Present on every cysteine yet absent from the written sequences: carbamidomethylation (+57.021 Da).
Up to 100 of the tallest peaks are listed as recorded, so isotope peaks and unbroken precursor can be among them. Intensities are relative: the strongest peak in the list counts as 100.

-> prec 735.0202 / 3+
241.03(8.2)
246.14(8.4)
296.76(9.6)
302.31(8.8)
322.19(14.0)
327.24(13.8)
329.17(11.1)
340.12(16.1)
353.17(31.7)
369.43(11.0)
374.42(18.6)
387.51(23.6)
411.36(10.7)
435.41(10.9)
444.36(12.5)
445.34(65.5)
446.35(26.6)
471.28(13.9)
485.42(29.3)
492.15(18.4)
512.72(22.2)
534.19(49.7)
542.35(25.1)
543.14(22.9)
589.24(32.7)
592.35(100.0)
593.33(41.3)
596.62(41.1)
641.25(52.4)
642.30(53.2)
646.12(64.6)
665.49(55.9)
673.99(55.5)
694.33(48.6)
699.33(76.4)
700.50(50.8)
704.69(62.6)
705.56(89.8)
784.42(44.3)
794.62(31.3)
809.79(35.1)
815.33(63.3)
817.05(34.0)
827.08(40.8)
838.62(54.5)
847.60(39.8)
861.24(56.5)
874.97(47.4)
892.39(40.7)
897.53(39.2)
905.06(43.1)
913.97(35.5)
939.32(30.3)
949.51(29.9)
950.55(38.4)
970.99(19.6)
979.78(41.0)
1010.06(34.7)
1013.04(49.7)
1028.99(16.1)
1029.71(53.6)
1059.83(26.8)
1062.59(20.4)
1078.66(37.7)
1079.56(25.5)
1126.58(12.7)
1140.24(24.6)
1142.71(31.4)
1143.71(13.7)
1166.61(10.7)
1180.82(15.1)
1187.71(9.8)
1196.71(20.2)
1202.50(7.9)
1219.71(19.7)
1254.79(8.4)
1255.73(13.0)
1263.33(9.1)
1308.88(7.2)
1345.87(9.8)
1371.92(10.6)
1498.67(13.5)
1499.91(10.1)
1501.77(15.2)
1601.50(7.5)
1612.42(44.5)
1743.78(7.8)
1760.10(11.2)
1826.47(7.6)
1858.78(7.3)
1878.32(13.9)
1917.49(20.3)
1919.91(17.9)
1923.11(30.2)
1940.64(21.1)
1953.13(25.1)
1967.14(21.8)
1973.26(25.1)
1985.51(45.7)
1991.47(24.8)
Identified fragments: {"246.14": "y2", "296.76": "y5^2", "374.42": "y3", "435.41": "b4", "445.34": "y4", "446.35": "y4 isotope", "592.35": "y5", "593.33": "y5 isotope", "596.62": "y10^2", "705.56": "y6", "897.53": "b8", "949.51": "y8", "979.78": "b17^2", "1028.99": "b18^2", "1078.66": "y9", "1079.56": "y9 isotope", "1254.79": "b11", "1498.67": "b13"}
Peptide call: VSFTDSFLDLEDEIM(+15.99)AQVK [0.99]
Molecular formula: C97H151N21O35S
Monoisotopic mass: 2202.0402 Da
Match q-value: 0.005
Measured neutral mass: 2202.039 Da
Stretches of unproven order: V1-T4, D5-L8, D12-E13

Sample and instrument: The specimen is from Arabidopsis thaliana. Proteins were cut into peptides with trypsin. The mass spectrometer was LTQ Orbitrap Velos. Fragments were measured at unit resolution, so match them within 0.5 m/z.